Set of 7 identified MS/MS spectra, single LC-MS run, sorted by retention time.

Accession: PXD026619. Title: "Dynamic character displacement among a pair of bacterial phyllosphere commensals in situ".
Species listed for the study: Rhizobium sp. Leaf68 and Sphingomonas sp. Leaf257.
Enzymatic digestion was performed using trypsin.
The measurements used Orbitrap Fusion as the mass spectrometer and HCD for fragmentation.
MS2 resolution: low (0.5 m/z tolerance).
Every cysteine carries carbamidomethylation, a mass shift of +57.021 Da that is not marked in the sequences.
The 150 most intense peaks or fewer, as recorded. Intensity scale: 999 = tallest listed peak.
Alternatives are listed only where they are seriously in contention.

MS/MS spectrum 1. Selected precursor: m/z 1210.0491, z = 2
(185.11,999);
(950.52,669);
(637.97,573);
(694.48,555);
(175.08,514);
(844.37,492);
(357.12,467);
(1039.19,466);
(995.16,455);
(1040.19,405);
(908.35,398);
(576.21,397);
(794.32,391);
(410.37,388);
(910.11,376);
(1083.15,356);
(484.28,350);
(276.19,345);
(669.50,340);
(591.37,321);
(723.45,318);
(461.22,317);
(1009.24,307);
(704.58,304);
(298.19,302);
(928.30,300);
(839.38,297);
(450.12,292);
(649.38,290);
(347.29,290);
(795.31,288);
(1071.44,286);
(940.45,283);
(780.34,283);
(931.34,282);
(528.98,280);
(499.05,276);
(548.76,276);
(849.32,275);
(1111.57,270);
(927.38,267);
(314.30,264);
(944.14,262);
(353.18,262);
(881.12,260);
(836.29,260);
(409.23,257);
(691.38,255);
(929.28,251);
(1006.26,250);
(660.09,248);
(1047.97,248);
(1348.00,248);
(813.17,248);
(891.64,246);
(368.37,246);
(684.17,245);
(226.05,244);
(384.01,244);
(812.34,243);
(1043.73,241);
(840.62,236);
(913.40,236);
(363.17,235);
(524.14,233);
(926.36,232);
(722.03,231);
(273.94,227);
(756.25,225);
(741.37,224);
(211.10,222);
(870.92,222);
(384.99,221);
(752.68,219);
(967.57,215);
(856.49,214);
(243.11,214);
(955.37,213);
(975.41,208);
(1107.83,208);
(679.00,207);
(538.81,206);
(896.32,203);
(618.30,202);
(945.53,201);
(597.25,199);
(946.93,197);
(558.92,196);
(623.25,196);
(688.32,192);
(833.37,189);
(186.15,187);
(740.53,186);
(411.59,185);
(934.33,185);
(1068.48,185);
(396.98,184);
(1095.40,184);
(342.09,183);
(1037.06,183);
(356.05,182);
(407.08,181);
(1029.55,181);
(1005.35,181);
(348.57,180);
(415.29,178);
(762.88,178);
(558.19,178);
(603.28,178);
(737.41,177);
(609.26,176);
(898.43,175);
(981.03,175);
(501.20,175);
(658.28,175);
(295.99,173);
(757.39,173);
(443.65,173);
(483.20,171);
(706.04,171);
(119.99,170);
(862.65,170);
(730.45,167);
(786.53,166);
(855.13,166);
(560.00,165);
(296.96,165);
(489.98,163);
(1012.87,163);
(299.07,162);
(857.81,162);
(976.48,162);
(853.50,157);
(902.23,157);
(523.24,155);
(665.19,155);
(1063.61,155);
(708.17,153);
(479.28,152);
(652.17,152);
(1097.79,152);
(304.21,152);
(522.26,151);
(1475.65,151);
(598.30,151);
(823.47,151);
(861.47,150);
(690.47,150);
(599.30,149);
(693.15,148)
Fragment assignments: 175.08 y1 +R, 276.19 y2 +T, 347.29 y3 +A, 461.22 y4 +N, 576.21 y5 +D, 794.32 y7 +AM[Oxidation], 908.35 y8 +N, 185.11 b2 +AL, 298.19 b3 +L, 669.50 b6 +ENQ, 558.19 y5-18, 409.23 b4-18, 523.24 b5-18, 780.34 b8-17, 926.36 b9-18, 927.38 b9-17, 723.45 y6 or b7-17, 119.99 Imm-F
Best hit: ALLENQAGFYGSQMNAM[Oxidation]DNATR as its M+1 isotope [0.99]

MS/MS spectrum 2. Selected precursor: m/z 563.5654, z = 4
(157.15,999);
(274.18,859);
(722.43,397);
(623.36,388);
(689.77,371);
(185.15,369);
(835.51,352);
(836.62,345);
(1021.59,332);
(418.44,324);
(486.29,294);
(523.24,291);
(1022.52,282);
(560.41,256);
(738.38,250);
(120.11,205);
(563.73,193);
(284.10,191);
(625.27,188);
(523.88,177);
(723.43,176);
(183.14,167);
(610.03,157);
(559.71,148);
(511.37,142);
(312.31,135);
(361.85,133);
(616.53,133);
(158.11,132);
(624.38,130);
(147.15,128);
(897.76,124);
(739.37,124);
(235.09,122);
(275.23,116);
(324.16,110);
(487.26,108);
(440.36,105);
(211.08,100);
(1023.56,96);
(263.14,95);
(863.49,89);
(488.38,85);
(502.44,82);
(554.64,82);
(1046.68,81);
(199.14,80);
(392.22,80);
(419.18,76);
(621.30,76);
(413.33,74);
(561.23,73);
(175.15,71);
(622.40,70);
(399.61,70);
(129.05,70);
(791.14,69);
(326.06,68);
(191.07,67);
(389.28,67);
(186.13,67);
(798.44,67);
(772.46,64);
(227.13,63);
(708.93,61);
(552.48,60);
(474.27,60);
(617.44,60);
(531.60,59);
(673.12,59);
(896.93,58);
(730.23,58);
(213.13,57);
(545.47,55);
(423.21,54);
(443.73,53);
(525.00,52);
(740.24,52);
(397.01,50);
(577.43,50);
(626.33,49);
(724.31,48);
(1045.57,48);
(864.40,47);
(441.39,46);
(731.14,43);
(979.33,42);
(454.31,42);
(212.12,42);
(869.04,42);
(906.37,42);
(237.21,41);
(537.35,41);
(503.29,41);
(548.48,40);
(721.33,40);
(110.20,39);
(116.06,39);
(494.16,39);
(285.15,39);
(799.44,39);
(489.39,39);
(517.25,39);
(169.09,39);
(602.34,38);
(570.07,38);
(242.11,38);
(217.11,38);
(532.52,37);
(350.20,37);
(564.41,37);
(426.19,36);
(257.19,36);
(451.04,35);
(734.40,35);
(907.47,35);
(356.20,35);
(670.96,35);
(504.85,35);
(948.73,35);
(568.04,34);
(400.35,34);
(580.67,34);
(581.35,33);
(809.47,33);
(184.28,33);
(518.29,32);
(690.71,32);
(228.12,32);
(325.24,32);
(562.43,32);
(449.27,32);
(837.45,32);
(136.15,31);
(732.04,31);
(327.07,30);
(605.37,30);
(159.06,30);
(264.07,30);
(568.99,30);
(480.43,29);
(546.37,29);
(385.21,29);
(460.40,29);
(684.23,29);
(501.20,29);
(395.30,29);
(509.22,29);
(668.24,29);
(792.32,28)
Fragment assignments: 175.15 y1 +R, 274.18 y2 +V, 389.28 y3 +D, 486.29 y4 +P, 623.36 y5 +H, 312.31 y5^2+, 722.43 y6 +V, 361.85 y6^2+, 835.51 y7 +I, 418.44 y7^2+, 1045.57 y9 +PI, 616.53 y11^2+ +AD, 689.77 y20^3+, 185.15 b2 +AL, 242.11 b3 +G, 809.47 b9, 605.37 y5-18, 157.15 a2 or y1-18, 487.26 y4 13C, 624.38 y5 13C, 723.43 y6 13C
Best hit: ALGGAARPDLPADPIIVHPDVR as its M+1 isotope [0.99]

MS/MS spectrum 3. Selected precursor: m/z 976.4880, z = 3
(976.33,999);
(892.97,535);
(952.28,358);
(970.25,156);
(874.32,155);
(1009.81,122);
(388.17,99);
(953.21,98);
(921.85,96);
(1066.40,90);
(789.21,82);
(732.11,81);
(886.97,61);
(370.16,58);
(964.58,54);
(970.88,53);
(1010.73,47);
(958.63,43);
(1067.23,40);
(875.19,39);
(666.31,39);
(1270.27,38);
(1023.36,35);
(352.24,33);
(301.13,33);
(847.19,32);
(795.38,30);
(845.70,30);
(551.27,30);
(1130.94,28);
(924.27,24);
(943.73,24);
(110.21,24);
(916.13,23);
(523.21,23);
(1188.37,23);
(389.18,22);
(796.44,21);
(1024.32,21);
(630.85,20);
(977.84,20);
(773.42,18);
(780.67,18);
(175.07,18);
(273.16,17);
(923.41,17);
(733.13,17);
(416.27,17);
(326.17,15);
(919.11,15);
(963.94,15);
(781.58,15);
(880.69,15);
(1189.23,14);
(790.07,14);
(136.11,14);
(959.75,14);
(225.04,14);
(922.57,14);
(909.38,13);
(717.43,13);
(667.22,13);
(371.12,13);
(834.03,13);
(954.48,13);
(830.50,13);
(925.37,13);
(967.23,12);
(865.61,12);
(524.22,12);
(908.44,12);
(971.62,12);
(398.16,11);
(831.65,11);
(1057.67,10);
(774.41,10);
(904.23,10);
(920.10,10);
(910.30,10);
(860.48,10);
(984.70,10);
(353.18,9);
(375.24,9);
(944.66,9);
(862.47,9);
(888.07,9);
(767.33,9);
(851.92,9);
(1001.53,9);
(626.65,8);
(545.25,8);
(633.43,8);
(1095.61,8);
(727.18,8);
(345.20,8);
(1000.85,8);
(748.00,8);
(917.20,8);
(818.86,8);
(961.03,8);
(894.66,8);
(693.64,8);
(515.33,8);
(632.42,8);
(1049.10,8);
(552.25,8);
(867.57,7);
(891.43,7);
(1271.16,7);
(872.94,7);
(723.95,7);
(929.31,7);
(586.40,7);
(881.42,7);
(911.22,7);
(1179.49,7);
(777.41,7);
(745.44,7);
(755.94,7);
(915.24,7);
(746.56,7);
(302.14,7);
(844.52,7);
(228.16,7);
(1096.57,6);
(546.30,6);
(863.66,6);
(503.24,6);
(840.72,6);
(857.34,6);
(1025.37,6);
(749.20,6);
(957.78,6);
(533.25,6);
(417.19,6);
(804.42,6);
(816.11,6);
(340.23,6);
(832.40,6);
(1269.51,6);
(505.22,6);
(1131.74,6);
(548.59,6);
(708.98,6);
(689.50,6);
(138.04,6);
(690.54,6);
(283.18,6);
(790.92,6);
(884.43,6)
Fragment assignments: 175.07 y1 +R, 717.43 y7, 830.50 y8 +L, 958.63 y9 +Q, 732.11 y13^2+, 789.21 y14^2+ +N, 845.70 y15^2+ +I, 874.32 y16^2+ +G, 952.28 y18^2+ +GV, 1009.81 y19^2+ +D, 1066.40 y20^2+ +L, 1188.37 y22^2+ +DE, 921.85 y25^3+ +SHY, 388.17 b3 +YSH, 551.27 b4 +Y, 666.31 b5 +D, 795.38 b6 +E, 908.44 b7 +L, 1023.36 b8 +D, 370.16 b3-18, 970.25 parent-18^3+, 110.21 Imm-H, 371.12 b3-18 13C, 389.18 b3 13C, 552.25 b4 13C, 667.22 b5 13C, 959.75 y9 13C, 1024.32 b8 13C
Best hit: YSHYDELDGVGINPNRHQLMAGLGLR as its M+2 isotope [0.85]; else YSHYDELDGVGINPN[Deamidated]RHQLMAGLGLR as its M+1 isotope [0.05]; else YSHYDELDGVGIN[Deamidated]PNRHQLMAGLGLR as its M+1 isotope [0.05]
The extra dalton could be deamidation or an isotope peak.

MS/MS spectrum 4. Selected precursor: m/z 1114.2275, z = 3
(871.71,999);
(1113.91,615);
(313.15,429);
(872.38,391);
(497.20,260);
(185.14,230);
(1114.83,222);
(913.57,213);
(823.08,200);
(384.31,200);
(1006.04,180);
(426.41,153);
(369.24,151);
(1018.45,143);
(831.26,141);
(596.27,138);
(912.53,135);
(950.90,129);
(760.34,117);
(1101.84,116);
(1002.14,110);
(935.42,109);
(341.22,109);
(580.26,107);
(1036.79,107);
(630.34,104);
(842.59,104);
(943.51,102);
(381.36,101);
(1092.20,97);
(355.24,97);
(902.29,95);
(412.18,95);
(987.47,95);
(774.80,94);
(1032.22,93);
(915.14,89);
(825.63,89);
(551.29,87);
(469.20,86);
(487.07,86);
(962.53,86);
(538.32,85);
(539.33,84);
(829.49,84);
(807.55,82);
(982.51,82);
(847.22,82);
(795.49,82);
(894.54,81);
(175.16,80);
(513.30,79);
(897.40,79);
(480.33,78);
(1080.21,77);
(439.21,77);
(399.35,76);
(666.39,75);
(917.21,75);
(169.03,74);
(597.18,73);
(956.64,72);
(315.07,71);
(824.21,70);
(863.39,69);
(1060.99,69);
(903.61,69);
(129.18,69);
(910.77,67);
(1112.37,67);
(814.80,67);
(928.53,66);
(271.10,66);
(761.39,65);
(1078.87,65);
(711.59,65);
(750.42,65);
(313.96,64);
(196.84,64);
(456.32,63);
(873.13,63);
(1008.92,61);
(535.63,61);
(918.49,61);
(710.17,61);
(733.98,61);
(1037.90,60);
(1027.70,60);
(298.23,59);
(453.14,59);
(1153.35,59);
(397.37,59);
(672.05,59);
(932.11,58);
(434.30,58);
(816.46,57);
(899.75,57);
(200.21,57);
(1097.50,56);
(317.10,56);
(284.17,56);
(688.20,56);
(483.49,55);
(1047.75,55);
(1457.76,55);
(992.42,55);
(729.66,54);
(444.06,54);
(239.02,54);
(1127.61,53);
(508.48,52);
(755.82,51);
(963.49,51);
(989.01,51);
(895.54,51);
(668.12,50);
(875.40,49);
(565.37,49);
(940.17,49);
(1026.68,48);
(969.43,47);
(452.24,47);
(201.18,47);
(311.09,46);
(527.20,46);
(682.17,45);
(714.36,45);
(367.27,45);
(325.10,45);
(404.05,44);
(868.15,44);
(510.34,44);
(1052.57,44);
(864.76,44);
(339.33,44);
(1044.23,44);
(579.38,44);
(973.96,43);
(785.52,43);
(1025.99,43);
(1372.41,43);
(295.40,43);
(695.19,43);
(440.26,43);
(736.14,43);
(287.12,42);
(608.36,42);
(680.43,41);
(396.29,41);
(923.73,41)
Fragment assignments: 175.16 y1 +R, 630.34 y6, 842.59 y8 +PD, 913.57 y9 +A, 1026.68 y10 +I, 1127.61 y11 +T, 823.08 y16^2+, 871.71 y17^2+ +P, 987.47 y19^2+ +CA, 1036.79 y20^2+ +V, 185.14 b2 +LA, 313.15 b3 +Q, 426.41 b4 +L, 497.20 b5 +A, 596.27 b6 +V, 825.63 b9 +DGG, 912.53 b10 +S, 1092.20 y21-18^2+, 750.42 b8-18, 807.55 b9-18, 894.54 b10-18, 895.54 b10-18 13C
Best hit: LAQLAVDGGSPEEVCAPPPVSHTIAPDAALAER as its M+2 isotope [0.99]

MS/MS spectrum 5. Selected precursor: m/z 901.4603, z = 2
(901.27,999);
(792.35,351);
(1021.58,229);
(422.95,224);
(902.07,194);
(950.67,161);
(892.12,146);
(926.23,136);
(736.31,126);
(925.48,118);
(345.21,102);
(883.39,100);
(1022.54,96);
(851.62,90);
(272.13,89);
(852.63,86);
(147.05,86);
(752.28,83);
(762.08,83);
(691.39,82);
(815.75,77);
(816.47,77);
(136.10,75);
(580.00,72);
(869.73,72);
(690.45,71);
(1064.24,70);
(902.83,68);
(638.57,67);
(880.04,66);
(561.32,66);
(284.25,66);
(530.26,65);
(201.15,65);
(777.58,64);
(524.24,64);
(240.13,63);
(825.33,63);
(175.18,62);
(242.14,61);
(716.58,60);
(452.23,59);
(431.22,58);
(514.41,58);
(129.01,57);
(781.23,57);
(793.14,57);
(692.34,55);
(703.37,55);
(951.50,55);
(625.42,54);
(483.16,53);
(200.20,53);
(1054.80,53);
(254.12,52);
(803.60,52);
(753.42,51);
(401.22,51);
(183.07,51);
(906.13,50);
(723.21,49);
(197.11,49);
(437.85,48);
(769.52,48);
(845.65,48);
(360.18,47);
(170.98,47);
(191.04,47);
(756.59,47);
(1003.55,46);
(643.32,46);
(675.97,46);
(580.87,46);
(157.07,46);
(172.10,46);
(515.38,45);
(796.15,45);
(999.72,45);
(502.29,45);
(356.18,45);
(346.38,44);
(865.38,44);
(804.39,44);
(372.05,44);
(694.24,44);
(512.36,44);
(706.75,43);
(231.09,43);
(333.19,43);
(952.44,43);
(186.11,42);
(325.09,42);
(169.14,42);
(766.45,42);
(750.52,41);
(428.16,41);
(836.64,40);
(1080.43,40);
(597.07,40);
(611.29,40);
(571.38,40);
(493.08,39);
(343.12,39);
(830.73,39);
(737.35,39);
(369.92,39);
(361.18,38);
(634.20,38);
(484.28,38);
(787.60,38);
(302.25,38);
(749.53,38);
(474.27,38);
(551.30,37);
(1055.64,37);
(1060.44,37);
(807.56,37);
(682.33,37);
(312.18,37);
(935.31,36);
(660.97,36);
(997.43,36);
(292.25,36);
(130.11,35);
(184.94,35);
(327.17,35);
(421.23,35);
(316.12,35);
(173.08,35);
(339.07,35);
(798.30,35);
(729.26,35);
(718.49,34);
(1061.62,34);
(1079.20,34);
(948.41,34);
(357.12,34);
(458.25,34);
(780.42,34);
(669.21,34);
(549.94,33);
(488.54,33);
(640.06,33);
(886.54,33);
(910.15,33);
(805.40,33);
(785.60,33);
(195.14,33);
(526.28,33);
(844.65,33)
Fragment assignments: 175.18 y1 +R, 345.21 y3 +GI, 474.27 y4 +E, 561.32 y5 +S, 690.45 y6 +E, 803.60 y7 +L, 950.67 y8 +F, 1021.58 y9 +A, 272.13 b3 +VAT, 401.22 b4 +E, 530.26 b5 +E, 643.32 b6 +L, 780.42 b7 +H, 254.12 b3-18, 512.36 b5-18, 625.42 b6-18, 851.62 y15^2+ or b8, 892.12 parent-18^2+, 951.50 y8 13C, 1022.54 y9 13C
Best hit: VATEELHAFLESEGIR as its M+1 isotope [0.99]

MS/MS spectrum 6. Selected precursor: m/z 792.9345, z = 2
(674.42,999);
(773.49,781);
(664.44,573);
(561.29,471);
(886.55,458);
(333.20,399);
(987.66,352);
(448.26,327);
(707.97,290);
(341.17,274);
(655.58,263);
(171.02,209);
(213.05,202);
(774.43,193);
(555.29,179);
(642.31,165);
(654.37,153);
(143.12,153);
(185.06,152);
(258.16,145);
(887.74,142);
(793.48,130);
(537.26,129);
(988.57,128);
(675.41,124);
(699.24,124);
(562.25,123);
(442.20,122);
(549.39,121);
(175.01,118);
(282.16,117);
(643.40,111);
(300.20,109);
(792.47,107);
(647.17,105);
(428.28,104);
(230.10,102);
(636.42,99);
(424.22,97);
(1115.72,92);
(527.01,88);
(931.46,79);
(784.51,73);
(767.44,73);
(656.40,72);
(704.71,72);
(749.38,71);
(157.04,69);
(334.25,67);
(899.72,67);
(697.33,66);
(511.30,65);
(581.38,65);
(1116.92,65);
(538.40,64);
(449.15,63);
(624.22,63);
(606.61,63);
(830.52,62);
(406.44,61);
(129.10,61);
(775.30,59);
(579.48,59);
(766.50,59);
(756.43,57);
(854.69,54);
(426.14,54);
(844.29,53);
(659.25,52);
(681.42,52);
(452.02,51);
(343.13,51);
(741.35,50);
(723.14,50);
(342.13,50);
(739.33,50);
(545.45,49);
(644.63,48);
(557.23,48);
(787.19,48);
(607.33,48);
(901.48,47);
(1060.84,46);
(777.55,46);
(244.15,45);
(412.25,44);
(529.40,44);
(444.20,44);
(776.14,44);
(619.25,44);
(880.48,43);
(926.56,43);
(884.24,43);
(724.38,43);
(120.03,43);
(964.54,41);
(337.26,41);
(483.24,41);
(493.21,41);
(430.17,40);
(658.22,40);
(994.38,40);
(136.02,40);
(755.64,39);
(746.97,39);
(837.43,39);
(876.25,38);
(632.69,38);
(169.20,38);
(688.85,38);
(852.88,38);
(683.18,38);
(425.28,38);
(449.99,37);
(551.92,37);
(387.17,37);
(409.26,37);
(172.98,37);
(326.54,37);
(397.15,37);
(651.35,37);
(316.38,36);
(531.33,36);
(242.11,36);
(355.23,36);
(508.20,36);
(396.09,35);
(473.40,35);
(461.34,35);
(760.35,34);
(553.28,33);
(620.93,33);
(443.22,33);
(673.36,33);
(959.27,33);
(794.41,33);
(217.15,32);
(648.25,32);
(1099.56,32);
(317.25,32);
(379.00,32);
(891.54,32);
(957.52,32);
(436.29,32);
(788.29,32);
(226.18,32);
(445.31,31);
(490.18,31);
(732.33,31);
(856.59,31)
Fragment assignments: 175.01 y1 +R, 333.20 y3 +GT, 448.26 y4 +N[Deamidated], 561.29 y5 +I, 674.42 y6 +L, 773.49 y7 +V, 886.55 y8 +L, 987.66 y9 +T, 1115.72 y10 +Q, 664.44 y12^2+ +PD, 707.97 y13^2+ +S, 171.02 b2 +GL, 258.16 b3 +S, 355.23 b4 +P, 430.17 y4-18, 756.43 y7-17, 337.26 b4-18, 681.42 b7-18, 143.12 a2, 230.10 a3, 442.20 a5, 449.15 y4 13C, 562.25 y5 13C, 675.41 y6 13C, 774.43 y7 13C, 887.74 y8 13C, 988.57 y9 13C
Best hit: GLSPDQTLVLIN[Deamidated]GTR [0.98]

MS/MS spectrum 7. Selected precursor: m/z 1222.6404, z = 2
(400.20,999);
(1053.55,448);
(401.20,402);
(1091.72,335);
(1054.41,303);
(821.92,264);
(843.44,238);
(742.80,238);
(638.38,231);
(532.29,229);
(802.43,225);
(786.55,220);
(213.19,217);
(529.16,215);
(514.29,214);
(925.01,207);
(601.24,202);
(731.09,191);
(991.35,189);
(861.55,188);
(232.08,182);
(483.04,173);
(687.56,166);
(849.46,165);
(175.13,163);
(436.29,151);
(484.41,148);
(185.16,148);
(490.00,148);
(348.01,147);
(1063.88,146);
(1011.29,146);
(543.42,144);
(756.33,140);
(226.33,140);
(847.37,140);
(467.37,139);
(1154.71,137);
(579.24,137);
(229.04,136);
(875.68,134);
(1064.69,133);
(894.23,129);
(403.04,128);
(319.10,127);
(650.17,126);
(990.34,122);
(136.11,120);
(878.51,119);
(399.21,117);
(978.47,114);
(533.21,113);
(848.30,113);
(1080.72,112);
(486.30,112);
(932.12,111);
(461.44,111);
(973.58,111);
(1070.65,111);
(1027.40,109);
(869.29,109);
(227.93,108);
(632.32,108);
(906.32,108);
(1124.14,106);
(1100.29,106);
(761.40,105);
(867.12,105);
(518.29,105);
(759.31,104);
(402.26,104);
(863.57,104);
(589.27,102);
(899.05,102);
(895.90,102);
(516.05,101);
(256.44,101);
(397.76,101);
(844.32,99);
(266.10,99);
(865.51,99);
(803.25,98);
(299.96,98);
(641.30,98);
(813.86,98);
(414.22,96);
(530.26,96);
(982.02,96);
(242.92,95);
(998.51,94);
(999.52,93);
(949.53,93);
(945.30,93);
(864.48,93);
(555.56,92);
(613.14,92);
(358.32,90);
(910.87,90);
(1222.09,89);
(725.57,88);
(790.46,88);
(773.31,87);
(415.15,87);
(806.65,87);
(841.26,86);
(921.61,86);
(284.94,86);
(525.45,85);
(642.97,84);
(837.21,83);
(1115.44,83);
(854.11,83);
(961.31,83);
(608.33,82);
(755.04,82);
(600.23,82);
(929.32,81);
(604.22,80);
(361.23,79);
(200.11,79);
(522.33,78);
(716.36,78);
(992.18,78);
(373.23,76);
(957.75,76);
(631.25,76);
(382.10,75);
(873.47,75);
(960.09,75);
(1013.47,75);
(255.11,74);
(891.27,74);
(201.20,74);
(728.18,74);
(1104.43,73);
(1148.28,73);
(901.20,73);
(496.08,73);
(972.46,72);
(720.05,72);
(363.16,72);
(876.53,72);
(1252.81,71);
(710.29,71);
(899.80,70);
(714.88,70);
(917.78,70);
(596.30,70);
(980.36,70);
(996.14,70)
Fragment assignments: 175.13 y1 +R, 232.08 y2 +G, 400.20 y4 +PA, 600.23 y6 +AE, 786.55 y8 +SV, 843.44 y9 +G, 1053.55 y11 +PI, 1154.71 y12 +T, 213.19 b2 +LV, 631.25 b6, 949.53 b9 +CGT, 1091.72 b11 +AA, 773.31 b7-18, 185.16 a2, 532.29 a5, 844.32 y9 13C, 1054.41 y11 13C
Best hit: LVEAFACGTAAVVTPIGSVAEPAGR as its M+1 isotope [0.99]